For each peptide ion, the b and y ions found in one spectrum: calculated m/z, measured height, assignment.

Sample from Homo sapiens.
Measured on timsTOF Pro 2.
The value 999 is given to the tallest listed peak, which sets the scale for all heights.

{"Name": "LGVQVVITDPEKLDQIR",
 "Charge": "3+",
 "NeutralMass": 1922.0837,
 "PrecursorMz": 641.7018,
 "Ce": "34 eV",
 "mz_values": [270.181, 386.737, 398.240, 416.262, 499.785, 531.289, 557.299, 596.377, 607.822, 640.366, 644.373, 664.364, 709.461, 713.899, 763.433, 772.468, 818.451, 827.462, 876.996, 901.510, 905.507, 925.535, 998.563, 1113.590, 1214.638, 1327.722],
 "intensity_values": [337, 510, 32, 202, 301, 326, 230, 337, 545, 393, 195, 588, 255, 999, 638, 223, 170, 383, 220, 198, 216, 319, 248, 149, 227, 230],
 "ann": ["b3", "y6(2+)", "b4", "y3", "y8(2+)", "y4", "y9(2+)", "b6", "y10(2+)", "b12(2+)", "y5", "y11(2+)", "b7", "y12(2+)", "y13(2+)", "y6", "b15(2+)", "y14(2+)", "y15(2+)", "y7", "y16(2+)", "b9", "y8", "y9", "y10", "y11"]}

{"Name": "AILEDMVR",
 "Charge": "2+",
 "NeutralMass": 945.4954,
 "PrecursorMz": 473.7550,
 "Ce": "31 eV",
 "mz_values": [405.228, 520.255, 649.297, 762.381, 875.466],
 "intensity_values": [639, 893, 679, 999, 320],
 "ann": ["y3", "y4", "y5", "y6", "y7"]}

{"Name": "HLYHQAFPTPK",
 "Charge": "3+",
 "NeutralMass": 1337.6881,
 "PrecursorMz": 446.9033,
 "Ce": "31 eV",
 "mz_values": [244.166, 251.150, 340.169, 345.213, 375.688, 414.214, 449.222, 463.248, 551.273, 589.334, 660.372, 750.368, 788.430, 897.437],
 "intensity_values": [889, 843, 880, 898, 926, 596, 999, 852, 183, 678, 513, 522, 330, 641],
 "ann": ["y2", "b2", "b5(2+)", "y3", "b6(2+)", "b3", "b7(2+)", "y8(2+)", "b4", "y5", "y6", "b6", "y7", "b7"]}

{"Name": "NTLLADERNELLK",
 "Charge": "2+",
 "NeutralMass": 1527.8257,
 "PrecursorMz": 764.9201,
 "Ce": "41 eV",
 "mz_values": [260.197, 329.182, 373.281, 442.266, 513.303, 616.366, 628.330, 901.510, 913.474, 1016.537, 1087.574, 1156.559, 1200.658, 1269.643, 1313.742, 1382.727],
 "intensity_values": [471, 655, 620, 723, 643, 735, 586, 723, 689, 907, 999, 735, 597, 126, 655, 115],
 "ann": ["y2", "b3", "y3", "b4", "b5", "y5", "b6", "y7", "b8", "y8", "y9", "b10", "y10", "b11", "y11", "b12"]}

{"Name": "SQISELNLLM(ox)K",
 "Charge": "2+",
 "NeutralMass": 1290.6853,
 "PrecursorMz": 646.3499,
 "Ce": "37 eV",
 "mz_values": [329.182, 634.359, 876.486, 963.518, 1076.602],
 "intensity_values": [999, 984, 420, 391, 130],
 "ann": ["b3", "y5", "y7", "y8", "y9"]}

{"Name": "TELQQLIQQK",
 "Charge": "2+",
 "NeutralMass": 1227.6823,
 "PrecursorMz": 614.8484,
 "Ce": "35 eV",
 "mz_values": [231.098, 344.182, 403.230, 472.240, 516.314, 600.299, 629.398, 713.383, 757.457, 826.467, 885.515, 998.599, 1127.642],
 "intensity_values": [696, 999, 719, 786, 786, 539, 730, 618, 999, 662, 696, 763, 348],
 "ann": ["b2", "b3", "y3", "b4", "y4", "b5", "y5", "b6", "y6", "b7", "y7", "y8", "y9"]}

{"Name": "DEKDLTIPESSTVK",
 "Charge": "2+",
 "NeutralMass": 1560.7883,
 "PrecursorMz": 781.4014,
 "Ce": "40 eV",
 "mz_values": [601.283, 747.388, 815.415, 860.472, 961.520, 1189.631],
 "intensity_values": [833, 726, 999, 772, 954, 515],
 "ann": ["b5", "y7", "b7", "y8", "y9", "y11"]}

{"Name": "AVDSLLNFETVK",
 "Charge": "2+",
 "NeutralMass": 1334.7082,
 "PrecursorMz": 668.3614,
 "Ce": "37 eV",
 "mz_values": [486.256, 737.383, 850.467, 963.551, 1050.583, 1165.610],
 "intensity_values": [433, 733, 932, 616, 999, 982],
 "ann": ["b5", "y6", "y7", "y8", "y9", "y10"]}

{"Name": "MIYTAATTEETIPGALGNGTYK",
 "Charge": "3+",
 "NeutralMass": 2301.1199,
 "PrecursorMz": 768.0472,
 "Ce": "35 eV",
 "mz_values": [545.798, 582.288, 823.431, 853.412, 977.505, 982.455, 1090.589, 1111.498, 1191.637, 1212.545],
 "intensity_values": [999, 927, 578, 590, 963, 602, 734, 217, 939, 217],
 "ann": ["y11(2+)", "y5", "y8", "b8", "y10", "b9", "y11", "b10", "y12", "b11"]}